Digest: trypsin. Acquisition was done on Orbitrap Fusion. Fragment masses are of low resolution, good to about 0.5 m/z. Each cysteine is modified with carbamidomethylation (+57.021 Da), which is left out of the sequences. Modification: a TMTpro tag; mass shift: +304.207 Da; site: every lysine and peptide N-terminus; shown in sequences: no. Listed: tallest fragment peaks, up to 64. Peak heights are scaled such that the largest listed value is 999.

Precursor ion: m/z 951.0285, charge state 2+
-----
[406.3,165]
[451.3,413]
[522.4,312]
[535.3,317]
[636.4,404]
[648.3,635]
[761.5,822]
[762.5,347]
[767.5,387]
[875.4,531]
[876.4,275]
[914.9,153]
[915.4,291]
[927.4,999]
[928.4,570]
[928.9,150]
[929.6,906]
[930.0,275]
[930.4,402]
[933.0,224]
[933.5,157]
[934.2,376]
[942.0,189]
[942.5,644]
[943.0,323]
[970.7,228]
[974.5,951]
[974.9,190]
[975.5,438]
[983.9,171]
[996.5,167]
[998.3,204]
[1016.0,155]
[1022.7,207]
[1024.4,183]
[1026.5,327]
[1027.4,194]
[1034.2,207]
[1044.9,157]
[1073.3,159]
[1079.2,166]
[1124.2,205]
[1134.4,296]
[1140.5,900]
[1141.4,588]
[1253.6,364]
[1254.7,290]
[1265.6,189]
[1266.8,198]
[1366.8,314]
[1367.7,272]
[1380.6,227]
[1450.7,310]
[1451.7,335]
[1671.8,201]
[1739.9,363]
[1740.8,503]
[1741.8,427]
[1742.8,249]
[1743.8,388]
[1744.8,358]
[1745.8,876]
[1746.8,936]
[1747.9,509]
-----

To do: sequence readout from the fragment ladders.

The neutral mass is 1900.042 Da for the 2+ precursor at m/z 951.0285.

y series read C-terminus first; origin at water plus a proton (19.018):
y1 451.3: +432.3 = K(+304.21)
y2 522.4: +71.1 = A
y3 636.4: +114.0 = N
y4 767.5: +131.1 = M
y5 927.4: +159.9 = C(+57.02)
y6 1026.5: +99.1 = V
y7 1140.5: +114.0 = N
y8 1253.6: +113.1 = L/I
y9 1366.8: +113.2 = L/I
MH+ exceeds the last y ion by 534.2, corresponding to a gap that could be D + D, or E + T, or M + V, after taking off the terminal +304.21

b series | from N-terminus | start H+ (1.007):
b1 406.3: +405.3 = T with the terminal +304.21
b2 535.3: +129.0 = E
b3 648.3: +113.0 = L/I
b4 761.5: +113.2 = L/I
b5 875.4: +113.9 = N
b6 974.5: +99.1 = V
b8 1265.6: +291.1 = a gap that could be C(+57.02) + M, or Q + Y
b10 1450.7: +185.1 = a gap that could be A + N, or G + Q
MH+ minus water minus the last b ion: 432.3 = K(+304.21)

The spectrum matches TELLNVCMNAK, whose calculated mass is 1900.041 Da. Telling L from I takes more than these masses.

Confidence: high, 99%
Fragment ions: 927.4 -> y(5); 974.5 -> b(6); 1140.5 -> y(7); 761.5 -> b(4); 648.3 -> b(3); 1141.4 -> y(7) isotope; 928.4 -> y(5) isotope; 875.4 -> b(5); 451.3 -> y(1); 636.4 -> y(3); 767.5 -> y(4); 1253.6 -> y(8); 762.5 -> b(4) isotope; 1451.7 -> b(10) isotope; 1026.5 -> y(6); 535.3 -> b(2); 1366.8 -> y(9); 522.4 -> y(2); 1450.7 -> b(10); 1254.7 -> y(8) isotope; 876.4 -> b(5) isotope; 1367.7 -> y(9) isotope; 1027.4 -> y(6) isotope; 1265.6 -> b(8); 942.0 -> p-H2O++; 406.3 -> b(1)